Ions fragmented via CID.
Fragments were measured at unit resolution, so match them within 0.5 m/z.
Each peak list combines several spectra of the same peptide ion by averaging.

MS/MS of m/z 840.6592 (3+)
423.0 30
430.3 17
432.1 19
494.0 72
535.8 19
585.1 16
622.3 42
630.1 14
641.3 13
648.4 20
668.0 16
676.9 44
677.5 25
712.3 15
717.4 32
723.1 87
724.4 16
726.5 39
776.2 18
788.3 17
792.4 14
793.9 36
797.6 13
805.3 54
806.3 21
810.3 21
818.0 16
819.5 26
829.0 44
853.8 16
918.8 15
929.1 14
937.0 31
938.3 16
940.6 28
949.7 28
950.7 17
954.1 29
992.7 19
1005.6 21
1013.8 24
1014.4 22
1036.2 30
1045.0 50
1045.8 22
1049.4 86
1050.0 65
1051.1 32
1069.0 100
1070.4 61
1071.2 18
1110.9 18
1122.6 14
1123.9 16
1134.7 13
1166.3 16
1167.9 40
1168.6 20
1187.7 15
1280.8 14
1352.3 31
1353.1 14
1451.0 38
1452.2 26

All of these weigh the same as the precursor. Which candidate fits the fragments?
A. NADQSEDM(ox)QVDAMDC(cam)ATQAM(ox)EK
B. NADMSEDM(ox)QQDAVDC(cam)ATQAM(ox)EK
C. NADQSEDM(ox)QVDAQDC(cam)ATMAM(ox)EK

Choice B (NADMSEDM(ox)QQDAVDC(cam)ATQAM(ox)EK). How many b and y ions does each candidate match? 11 for A, 19 for B and 8 for C.

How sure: 0.95
Interpreted peaks: {"423.0": "y3", "432.1": "b4", "494.0": "y4", "622.3": "y5", "630.1": "b6-H2O", "641.3": "b11 2+", "676.9": "b12 2+", "677.5": "y12 2+", "717.4": "b13-H2O 2+", "723.1": "y6", "726.5": "b13 2+", "776.2": "y7-H2O", "793.9": "y7", "937.0": "y16 2+", "940.6": "b17-H2O 2+", "949.7": "b17 2+", "954.1": "y8", "1013.8": "b18 2+", "1045.0": "y18 2+", "1049.4": "b19 2+", "1069.0": "y9", "1122.6": "b20 2+", "1166.3": "b10", "1167.9": "y20 2+", "1187.7": "b21 2+", "1352.3": "b12"}